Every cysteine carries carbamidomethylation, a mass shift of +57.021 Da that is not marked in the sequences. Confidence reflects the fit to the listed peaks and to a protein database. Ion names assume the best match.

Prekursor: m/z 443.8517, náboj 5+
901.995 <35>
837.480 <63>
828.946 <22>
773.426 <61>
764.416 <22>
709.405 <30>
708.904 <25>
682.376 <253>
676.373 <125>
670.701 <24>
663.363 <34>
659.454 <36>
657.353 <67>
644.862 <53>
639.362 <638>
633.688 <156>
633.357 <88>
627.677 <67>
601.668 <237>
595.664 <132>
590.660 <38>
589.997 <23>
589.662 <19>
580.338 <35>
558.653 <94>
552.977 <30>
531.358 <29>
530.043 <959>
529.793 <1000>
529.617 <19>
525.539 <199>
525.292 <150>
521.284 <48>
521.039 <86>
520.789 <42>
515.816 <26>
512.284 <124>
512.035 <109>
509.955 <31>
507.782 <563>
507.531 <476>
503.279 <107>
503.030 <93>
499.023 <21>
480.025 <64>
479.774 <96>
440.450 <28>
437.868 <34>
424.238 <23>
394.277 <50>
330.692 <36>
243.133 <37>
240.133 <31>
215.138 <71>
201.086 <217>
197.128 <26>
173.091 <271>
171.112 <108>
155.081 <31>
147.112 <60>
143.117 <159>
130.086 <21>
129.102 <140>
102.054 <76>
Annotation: y1 +K (147.11) | y4 +KQK (531.36) | y5 +K (659.45) | y6++ +K (394.28) | y8++ +NE (515.82) | y9++ +E (580.34) | y10++ +E (644.86) | y11++ +K (708.90) | y12++ +E (773.43) | y13++ +K (837.48) | y13+++ (558.65) | y14++ +E (902.00) | y14+++ (601.67) | y15+++ +I (639.36) | y16+++ +E (682.38) | b2 +VA (171.11) | y1-H2O (129.10) | y1-NH3 (130.09) | y12-H2O++ (764.42) | a2 (143.12) | E immonium (102.05) | y11++ 13C (709.41)
Putative peptide: VAEIEKEKEENEKKKQKK [99%]
Chemical formula: C95H167N27O33
Error: +0.1 ppm
Bonds covered: 13 of 17
Protein's organism: Homo sapiens
Measured neutral mass: 2214.222 Da

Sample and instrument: The material is from Homo sapiens. The fragmentation method was HCD.